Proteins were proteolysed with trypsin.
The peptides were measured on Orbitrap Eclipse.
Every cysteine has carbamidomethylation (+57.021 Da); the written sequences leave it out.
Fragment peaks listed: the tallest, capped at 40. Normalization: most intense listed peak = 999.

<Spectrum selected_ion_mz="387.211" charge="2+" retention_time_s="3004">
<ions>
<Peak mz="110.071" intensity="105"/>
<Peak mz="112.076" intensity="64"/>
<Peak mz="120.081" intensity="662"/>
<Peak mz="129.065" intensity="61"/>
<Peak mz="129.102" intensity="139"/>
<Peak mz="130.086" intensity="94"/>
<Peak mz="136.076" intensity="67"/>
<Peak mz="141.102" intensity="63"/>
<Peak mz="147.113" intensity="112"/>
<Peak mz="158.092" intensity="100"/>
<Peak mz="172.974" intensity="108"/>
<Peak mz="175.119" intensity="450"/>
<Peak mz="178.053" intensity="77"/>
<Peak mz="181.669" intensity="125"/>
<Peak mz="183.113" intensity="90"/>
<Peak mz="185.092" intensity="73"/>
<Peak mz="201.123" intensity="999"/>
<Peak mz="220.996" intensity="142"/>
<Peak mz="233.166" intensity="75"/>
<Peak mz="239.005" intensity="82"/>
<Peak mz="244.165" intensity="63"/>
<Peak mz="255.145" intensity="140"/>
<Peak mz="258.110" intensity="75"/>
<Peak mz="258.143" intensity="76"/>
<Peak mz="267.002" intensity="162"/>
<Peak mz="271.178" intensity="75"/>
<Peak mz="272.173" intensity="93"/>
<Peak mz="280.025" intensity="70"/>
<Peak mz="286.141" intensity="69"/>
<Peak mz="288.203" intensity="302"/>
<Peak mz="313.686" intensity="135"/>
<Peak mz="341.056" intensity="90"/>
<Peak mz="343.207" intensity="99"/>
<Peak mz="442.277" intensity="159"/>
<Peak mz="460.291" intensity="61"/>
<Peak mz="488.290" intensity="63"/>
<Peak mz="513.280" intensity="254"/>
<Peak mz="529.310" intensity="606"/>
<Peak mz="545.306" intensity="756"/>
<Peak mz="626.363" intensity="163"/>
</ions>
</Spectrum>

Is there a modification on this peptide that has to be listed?
No, nothing to report.

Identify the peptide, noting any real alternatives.
DLGAELR (0.95)

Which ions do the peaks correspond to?
ion	m/z
internal GA	129.065
y1-17	158.092
y1	175.119
a2	201.123
internal GAE	258.110
a3	258.143
y2-17	271.178
b3	286.141
y2	288.203
y4	488.290
y5	545.306
Further peaks fit a co-eluting peptide: FPSVAPR, 2+, precursor 387.22. Ions: y2 272.173, y3 343.207, y4 442.277, y5 529.310, y6 626.363